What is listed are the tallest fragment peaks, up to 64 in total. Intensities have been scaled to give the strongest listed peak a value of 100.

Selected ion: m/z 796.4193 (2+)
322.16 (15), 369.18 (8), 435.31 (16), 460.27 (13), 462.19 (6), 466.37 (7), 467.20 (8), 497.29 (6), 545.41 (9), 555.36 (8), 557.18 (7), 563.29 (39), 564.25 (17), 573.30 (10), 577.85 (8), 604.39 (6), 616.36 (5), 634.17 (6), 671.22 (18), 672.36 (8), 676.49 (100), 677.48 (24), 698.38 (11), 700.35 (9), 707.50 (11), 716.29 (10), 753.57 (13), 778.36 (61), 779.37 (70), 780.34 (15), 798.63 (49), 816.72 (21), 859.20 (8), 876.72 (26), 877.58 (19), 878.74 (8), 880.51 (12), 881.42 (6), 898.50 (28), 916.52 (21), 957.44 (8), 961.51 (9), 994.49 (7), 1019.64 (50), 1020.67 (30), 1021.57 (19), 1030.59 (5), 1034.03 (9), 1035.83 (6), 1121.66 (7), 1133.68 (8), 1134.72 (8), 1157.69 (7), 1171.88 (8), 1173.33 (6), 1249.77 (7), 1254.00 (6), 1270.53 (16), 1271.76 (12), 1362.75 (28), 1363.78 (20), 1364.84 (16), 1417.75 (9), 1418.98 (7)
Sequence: TQDDIE[+14.0157]TVLQLFR
Confidence: 90%
PTMs: methylation on E6
Molecular formula: C70H114N18O24
Mass error: -0.8 ppm
Explained intensity: 50%
Cleavages seen: 9 of 12
From protein: KN motif and ankyrin repeat domain-containing protein 2 (KANK2, Q63ZY3)
Organism: Homo sapiens
Fragment ions: 322.16 -> y2 | 435.31 -> y3 | 563.29 -> y4 | 676.49 -> y5 | 876.72 -> y7 | 1019.64 -> y8 | 1362.75 -> y11 | 460.27 -> b4 | 573.30 -> b5 | 716.29 -> b6 | 916.52 -> b8 | 1157.69 -> b10 | 1270.53 -> b11 | 1417.75 -> b12 | 555.36 -> b5-H2O | 698.38 -> b6-H2O | 898.50 -> b8-H2O | 545.41 -> y4-H2O or a5 | 564.25 -> y4 iso1 | 677.48 -> y5 iso1 | 877.58 -> y7 iso1 | 1020.67 -> y8 iso1 | 1363.78 -> y11 iso1

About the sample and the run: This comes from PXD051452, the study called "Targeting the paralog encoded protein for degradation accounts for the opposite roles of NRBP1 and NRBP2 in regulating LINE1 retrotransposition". The origin of the sample is Homo sapiens. Sample details: strain: MCF-7; material: cells; extract: immunoprecipitate, in-gel trypsin digest. Protein digestion was performed with trypsin. MS2 resolution: low (0.5 m/z tolerance).